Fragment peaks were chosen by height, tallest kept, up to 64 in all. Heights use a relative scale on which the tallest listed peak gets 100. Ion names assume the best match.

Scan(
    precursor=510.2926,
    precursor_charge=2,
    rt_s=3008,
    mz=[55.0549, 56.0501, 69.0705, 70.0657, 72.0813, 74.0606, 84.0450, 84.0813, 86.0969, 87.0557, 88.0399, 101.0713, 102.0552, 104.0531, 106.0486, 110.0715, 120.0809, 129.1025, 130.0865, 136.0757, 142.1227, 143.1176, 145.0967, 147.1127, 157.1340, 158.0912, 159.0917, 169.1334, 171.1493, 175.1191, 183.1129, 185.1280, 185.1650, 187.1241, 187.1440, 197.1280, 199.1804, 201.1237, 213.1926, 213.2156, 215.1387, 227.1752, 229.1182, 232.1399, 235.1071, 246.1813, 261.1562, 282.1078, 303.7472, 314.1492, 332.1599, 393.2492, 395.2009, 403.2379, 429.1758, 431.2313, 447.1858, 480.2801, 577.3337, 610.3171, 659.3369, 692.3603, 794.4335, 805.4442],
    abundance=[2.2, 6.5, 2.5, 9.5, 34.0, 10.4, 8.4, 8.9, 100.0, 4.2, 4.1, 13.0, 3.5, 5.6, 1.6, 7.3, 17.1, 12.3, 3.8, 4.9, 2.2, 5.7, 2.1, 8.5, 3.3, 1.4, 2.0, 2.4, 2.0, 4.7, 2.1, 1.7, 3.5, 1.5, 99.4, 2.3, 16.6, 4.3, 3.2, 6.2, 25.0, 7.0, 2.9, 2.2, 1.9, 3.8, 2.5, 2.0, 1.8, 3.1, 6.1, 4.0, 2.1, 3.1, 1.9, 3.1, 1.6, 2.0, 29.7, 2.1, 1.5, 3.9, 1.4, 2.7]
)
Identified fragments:
ion	m/z
y(1) +K	147.1127
y(2) +V	246.1813
y(3) +F	393.2492
y(4) +S	480.2801
y(5) +P	577.3337
y(6) +D	692.3603
y(7) +I	805.4442
b(2) +TL	215.1387
y(1)-18	129.1025
y(1)-17	130.0865
b(2)-18	197.1280
a(1)	74.0606
a(2)	187.1440
internal LI-28	199.1804
internal ID-28	201.1237
internal LI	227.1752
internal ID	229.1182
internal SF	235.1071
internal PSF-18	314.1492
internal PSF	332.1599
internal PSFV	431.2313
internal DPSF	447.1858
Imm-P	70.0657
Imm-V	72.0813
Imm-K-17	84.0813
Imm-L/I	86.0969
Imm-D	88.0399
Imm-F	120.0809
What it could be:
  TLIDPSFVK - 0.99
Chemical formula: C48H78N10O14
Calculated monoisotopic mass: 1018.5699 Da
Error: +0.7 ppm
Explained intensity: 77%
Cleavages seen: 7 of 8
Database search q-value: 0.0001
Source protein: LytR-Cps2A-Psr (LCP) family (Peptidoglyca n teichoic acid transferase) (Cps2a) (FTRO_0041500, A0A3F3H9F5)
Stretches of unproven order: T1-L2

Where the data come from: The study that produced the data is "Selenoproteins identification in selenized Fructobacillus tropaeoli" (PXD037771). Organism: Fructobacillus tropaeoli. Conditions of this sample: strain: CRL 2034; material: cell-free extract; medium: MRSf; time: 24 h growth; extract: size-exclusion chromatography selenium peak fraction, trypsin digest. Proteins were digested with trypsin. Data were collected with HCD fragmentation on Q Exactive HF.